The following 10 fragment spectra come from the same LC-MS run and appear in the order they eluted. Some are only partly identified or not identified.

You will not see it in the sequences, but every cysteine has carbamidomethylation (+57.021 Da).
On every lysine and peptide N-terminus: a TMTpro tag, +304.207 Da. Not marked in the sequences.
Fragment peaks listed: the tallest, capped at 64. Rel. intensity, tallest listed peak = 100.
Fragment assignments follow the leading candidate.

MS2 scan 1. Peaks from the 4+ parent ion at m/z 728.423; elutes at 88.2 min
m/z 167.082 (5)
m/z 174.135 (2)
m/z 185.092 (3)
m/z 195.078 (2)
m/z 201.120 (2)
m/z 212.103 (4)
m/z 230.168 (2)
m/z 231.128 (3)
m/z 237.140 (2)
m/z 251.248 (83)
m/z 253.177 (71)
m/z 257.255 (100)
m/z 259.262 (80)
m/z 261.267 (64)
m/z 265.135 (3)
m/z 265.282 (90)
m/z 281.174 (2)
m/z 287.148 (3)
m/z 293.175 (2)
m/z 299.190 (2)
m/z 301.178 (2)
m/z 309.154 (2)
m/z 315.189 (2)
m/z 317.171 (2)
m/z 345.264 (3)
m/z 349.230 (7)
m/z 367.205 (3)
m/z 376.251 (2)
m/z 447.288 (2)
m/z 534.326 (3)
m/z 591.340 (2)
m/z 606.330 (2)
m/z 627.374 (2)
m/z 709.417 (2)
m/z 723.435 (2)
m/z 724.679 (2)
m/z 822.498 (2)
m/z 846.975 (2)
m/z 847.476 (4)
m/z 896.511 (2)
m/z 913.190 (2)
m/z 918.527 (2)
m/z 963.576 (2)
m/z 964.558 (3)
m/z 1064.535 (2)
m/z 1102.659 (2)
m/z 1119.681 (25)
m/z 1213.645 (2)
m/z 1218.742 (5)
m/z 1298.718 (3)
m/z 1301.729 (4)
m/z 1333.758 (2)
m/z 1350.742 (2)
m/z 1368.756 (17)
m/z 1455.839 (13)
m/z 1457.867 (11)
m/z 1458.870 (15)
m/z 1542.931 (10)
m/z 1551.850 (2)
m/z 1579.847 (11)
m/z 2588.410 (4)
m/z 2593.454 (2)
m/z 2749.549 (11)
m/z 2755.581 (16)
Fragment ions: 822.50 (y4); 1119.68 (y7); 1218.74 (y8); 723.44 (y10 2+); 1542.93 (y11); 376.25 (b1); 447.29 (b2); 534.33 (b3); 591.34 (b4); 627.37 (b7 2+); 1368.76 (b8); 1579.85 (b10); 846.98 (b11 2+); 896.51 (b12 2+); 1102.66 (y7-NH3); 1350.74 (b8-H2O); 1551.85 (a10); 1455.84 (prec 2+); 847.48 (b11 2+ isotope)
Match: AASGTKEDPNLVPSITNKR
Match confidence: 0.90
Molecular formula: C108[13C]21H219N29[15N]6O39; Theoretical neutral mass: 2909.6756 Da; Bonds covered: 11 of 18; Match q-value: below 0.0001

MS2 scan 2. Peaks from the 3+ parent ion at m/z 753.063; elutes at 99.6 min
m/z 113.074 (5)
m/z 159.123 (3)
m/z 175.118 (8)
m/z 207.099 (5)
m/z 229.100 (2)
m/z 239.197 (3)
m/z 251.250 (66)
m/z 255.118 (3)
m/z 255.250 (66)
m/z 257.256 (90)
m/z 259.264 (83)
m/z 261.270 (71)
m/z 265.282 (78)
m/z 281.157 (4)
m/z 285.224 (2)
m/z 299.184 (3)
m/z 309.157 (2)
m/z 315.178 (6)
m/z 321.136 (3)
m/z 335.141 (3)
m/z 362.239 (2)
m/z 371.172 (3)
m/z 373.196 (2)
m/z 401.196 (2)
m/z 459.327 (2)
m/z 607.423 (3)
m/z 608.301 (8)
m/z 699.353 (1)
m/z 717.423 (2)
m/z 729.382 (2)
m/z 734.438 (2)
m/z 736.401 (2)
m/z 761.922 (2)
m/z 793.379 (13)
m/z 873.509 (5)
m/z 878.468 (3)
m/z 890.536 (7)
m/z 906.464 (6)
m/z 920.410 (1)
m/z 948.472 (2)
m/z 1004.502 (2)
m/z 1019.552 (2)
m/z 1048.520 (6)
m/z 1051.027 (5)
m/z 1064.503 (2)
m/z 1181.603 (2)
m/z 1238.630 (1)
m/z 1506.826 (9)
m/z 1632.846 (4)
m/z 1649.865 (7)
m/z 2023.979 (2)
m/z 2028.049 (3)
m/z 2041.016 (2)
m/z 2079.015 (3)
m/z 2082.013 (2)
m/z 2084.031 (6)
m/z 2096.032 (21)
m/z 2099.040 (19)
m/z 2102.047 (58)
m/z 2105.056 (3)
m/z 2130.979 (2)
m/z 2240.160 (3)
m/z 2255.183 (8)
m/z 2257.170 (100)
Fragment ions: 175.12 (y1); 607.42 (y2); 890.54 (y5); 1181.60 (y7); 1238.63 (y8); 1649.87 (y12); 948.47 (y14 2+); 362.24 (b1); 608.30 (b3); 793.38 (b5); 906.46 (b6); 1019.55 (b7); 873.51 (y5-NH3); 1632.85 (y12-NH3); 878.47 (a6); 2257.17 (prec)
Match: GMDQGLLGMCPGEKR
Match confidence: 0.90
Molecular formula: C82[13C]14H163N23[15N]4O28S3; Theoretical neutral mass: 2256.1674 Da; Bonds covered: 9 of 14; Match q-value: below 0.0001

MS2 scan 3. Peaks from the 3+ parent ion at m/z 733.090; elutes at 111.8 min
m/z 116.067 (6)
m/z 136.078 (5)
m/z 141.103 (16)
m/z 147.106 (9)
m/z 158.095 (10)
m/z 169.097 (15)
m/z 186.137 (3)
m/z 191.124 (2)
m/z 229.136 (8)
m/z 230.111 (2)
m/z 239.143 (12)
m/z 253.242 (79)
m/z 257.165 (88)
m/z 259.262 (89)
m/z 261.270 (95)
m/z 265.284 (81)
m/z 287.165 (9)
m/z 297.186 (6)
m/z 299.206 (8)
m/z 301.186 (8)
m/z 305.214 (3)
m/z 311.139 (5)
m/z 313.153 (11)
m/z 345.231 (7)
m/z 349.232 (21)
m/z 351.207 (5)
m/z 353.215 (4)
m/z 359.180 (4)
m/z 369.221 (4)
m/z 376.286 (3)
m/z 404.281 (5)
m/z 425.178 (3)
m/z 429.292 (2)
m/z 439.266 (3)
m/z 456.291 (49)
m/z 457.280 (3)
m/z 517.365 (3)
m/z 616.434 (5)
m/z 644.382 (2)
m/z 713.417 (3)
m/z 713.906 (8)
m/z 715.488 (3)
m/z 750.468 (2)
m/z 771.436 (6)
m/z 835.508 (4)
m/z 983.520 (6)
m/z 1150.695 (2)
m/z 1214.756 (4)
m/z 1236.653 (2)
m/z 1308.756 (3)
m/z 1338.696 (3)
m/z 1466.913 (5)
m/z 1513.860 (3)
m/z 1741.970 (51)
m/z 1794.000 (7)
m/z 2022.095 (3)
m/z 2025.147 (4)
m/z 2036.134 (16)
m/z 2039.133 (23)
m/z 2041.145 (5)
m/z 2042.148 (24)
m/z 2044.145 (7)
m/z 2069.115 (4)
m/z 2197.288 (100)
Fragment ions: 456.29 (y4); 771.44 (y7); 983.52 (y9); 404.28 (b1); 517.37 (b2); 616.43 (b3); 1214.76 (b9); 1513.86 (b12); 1741.97 (b14); 439.27 (y4-NH3); 376.29 (a1); 305.21 (tag ion)
Match: VLVVGATNRPDSLDPALR
Match confidence: 0.90
Molecular formula: C90[13C]7H166N26[15N]2O29; Theoretical neutral mass: 2196.2551 Da; Bonds covered: 7 of 17; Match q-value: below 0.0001

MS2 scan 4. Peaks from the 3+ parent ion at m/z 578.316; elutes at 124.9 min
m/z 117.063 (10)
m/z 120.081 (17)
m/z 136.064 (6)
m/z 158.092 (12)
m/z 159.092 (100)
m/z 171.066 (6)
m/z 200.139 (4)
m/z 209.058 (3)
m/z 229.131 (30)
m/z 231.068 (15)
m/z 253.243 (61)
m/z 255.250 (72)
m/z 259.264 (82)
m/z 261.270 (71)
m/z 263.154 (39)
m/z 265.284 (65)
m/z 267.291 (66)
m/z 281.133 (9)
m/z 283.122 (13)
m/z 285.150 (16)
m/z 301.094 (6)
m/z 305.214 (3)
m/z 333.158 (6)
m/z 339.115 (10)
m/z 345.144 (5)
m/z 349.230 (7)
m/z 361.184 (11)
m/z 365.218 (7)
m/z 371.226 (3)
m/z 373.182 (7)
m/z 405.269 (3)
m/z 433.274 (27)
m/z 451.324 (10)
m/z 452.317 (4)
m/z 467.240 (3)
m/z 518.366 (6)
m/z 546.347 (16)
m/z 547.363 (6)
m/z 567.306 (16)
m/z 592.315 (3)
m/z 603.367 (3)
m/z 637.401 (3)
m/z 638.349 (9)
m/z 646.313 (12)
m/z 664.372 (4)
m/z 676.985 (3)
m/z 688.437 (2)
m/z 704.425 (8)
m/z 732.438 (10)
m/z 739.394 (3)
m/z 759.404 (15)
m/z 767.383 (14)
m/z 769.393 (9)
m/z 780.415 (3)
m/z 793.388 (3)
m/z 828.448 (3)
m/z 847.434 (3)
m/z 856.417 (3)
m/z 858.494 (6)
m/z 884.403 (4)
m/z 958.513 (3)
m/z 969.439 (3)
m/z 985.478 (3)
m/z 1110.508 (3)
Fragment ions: 361.18 (y3); 646.31 (y6); 759.40 (y7); 433.27 (b1); 732.44 (b3); 158.09 (y1-NH3); 229.13 (y2-NH3); 856.42 (y8-NH3); 518.37 (a2); 159.09 (W immonium); 305.21 (tag ion)
Match: QIWQNLGLDDAR
Match confidence: 0.99
Molecular formula: C70[13C]7H122N20[15N]2O23; Theoretical neutral mass: 1731.9229 Da; Bonds covered: 5 of 11; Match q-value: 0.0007

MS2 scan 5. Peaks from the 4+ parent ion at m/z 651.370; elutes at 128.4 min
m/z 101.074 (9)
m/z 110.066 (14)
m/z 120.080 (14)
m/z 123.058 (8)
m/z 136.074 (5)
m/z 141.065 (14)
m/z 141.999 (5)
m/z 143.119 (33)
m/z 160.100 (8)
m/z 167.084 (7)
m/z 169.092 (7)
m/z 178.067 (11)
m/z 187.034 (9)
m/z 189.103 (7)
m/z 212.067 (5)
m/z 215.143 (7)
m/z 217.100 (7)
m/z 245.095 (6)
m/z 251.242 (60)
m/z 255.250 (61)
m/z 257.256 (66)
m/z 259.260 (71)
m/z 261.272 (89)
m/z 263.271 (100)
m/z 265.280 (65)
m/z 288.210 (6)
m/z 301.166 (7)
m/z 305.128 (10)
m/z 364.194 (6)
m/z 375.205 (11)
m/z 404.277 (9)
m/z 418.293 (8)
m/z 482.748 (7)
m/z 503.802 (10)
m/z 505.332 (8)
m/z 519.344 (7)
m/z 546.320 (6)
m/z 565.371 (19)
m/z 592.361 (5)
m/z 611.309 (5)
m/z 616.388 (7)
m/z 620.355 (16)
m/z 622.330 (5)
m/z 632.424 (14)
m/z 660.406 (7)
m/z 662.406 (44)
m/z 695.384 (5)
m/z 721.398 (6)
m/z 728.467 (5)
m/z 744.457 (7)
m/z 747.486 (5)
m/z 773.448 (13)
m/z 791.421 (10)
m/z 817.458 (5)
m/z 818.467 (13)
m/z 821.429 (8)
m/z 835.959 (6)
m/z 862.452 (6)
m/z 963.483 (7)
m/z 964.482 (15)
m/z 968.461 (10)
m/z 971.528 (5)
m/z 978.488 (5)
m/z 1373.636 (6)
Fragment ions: 565.37 (y3); 662.41 (y4); 620.36 (b3); 964.48 (b7); 773.45 (y5-NH3); 592.36 (a3)
Match: SVEESAGLVGLQLPQQPGGK
Match confidence: 0.60

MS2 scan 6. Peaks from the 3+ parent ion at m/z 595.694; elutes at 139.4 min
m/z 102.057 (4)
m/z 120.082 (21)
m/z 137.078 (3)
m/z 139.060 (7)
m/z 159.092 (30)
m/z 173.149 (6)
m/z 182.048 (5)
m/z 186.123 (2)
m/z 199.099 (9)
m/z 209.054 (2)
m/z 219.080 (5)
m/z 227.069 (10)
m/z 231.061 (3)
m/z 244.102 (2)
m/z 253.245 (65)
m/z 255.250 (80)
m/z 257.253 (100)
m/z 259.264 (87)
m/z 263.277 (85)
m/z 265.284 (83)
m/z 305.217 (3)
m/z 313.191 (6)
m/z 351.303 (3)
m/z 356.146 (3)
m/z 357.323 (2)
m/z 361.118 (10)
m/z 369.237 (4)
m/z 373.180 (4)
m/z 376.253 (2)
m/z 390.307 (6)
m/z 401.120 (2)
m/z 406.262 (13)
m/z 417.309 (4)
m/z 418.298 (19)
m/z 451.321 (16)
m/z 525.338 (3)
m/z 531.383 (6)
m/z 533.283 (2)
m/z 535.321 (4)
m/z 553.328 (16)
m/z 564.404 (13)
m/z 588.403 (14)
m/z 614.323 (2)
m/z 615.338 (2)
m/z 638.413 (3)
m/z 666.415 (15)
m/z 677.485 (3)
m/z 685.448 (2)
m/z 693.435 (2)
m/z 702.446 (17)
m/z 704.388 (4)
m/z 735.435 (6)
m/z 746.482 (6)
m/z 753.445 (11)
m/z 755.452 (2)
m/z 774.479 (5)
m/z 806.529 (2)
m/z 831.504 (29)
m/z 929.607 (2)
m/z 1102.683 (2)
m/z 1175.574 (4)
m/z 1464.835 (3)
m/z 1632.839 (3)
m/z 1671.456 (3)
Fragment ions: 451.32 (y1); 564.40 (y2); 677.49 (y3); 806.53 (y4); 406.26 (b1); 553.33 (b2); 666.42 (b3); 753.45 (b4); 535.32 (b2-H2O); 735.44 (b4-H2O); 525.34 (a2); 638.41 (a3); 120.08 (F immonium)
Match: TFISPEELIK
Match confidence: 0.90
Molecular formula: C71[13C]14H139N13[15N]4O23; Theoretical neutral mass: 1784.0581 Da; Bonds covered: 8 of 9; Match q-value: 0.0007

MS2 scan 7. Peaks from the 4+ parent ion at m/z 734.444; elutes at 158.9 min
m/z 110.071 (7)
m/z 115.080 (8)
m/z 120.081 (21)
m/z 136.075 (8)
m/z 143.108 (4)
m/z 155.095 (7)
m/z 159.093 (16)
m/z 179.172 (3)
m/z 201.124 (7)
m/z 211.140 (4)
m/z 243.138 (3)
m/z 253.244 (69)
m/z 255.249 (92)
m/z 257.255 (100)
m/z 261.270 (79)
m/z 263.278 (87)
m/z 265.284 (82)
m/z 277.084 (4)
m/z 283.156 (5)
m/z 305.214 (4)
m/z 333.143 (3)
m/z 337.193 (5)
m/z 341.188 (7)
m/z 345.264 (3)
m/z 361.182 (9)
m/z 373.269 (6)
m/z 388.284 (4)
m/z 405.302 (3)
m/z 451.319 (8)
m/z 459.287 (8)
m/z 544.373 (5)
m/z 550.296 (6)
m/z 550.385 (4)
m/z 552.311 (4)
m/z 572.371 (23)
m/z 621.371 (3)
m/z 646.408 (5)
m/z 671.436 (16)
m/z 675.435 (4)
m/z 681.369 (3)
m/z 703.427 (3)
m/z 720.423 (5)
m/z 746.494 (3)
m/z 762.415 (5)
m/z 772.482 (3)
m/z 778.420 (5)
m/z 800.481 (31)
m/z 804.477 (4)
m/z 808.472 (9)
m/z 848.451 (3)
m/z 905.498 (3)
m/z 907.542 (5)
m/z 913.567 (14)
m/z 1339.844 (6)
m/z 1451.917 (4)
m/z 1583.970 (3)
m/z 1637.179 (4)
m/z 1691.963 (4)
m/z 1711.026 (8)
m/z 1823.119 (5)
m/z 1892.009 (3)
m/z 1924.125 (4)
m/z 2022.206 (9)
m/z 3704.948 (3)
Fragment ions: 451.32 (y1); 550.39 (y2); 808.47 (y4); 907.54 (y5); 1339.84 (y6); 1711.03 (y9); 2022.21 (y12); 459.29 (b2); 572.37 (b3); 671.44 (b4); 800.48 (b5); 913.57 (b6); 544.37 (a3); 772.48 (a5); 305.21 (tag ion)
Match: PGIVELPTLEELKVEEVK
Match confidence: 0.99
Molecular formula: C116[13C]21H231N23[15N]6O39; Theoretical neutral mass: 2933.7511 Da; Bonds covered: 11 of 17; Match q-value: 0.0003

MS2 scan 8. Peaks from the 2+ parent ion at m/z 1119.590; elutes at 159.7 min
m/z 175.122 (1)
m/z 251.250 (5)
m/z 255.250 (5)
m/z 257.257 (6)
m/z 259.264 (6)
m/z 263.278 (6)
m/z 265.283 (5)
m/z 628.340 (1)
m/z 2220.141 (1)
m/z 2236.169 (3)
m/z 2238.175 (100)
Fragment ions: 175.12 (y1); 628.34 (y6); 2238.18 (prec)
Match: VNPTVFFDISADGEPLGR
Match confidence: 0.60

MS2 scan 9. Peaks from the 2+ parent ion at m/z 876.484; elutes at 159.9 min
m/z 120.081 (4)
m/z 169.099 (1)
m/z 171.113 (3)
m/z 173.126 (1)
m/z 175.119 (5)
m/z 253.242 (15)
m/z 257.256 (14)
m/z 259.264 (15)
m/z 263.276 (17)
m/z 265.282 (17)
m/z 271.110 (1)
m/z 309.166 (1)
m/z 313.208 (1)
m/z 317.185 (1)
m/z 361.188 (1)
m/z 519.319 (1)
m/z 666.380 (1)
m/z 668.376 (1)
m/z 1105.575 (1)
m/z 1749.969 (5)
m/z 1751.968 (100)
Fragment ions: 175.12 (y1); 519.32 (b2); 666.38 (b3); 1751.97 (prec); 120.08 (F immonium)
Match: VDFPTAIGMVLER
Match confidence: 0.90
Molecular formula: C73[13C]7H131N17[15N]2O22S; Theoretical neutral mass: 1750.9612 Da; Bonds covered: 3 of 12; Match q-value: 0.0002

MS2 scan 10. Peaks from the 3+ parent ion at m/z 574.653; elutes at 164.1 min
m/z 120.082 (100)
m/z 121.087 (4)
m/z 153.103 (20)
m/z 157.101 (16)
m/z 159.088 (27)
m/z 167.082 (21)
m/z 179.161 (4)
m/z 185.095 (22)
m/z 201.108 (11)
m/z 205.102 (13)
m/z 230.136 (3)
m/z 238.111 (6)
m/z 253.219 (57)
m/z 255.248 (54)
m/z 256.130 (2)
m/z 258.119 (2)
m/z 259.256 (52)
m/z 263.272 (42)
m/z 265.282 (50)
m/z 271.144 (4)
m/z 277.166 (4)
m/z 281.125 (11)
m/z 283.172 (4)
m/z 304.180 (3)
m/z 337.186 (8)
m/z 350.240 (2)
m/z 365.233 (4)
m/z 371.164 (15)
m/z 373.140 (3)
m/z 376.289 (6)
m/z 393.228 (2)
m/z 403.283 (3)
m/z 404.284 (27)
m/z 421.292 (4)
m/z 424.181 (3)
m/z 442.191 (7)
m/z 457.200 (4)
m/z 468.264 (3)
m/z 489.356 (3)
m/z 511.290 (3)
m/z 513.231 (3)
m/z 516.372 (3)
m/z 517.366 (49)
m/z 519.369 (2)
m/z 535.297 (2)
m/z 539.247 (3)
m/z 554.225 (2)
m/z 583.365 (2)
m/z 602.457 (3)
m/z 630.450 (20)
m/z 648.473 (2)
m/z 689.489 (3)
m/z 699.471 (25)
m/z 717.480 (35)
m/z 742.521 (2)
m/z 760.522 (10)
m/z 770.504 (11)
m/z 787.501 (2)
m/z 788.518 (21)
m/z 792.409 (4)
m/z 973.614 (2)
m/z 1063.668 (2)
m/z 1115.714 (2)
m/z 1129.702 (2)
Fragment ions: 404.28 (b1); 517.37 (b2); 630.45 (b3); 717.48 (b4); 788.52 (b5); 699.47 (b4-H2O); 770.50 (b5-H2O); 376.29 (a1); 602.46 (a3); 689.49 (a4); 760.52 (a5); 256.13 (int(SAP)); 442.19 (int(PSADA)); 539.25 (int(PSADAP)); 120.08 (F immonium); 121.09 (F immonium isotope)
Match: VIISAPSADAPMFV
Match confidence: 0.70
Alternative assignments: VILSAPSADAPMFV (0.20)

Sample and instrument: The origin of the sample is Cricetulus griseus. The sample: run type: fraction series; strain: CHO-K1 GS; material: cells; extract: tryptic peptides, high pH reversed-phase fraction; fraction: fraction 3. Enzyme used for proteolysis: trypsin. Tandem mass spectra were obtained on timsTOF Pro.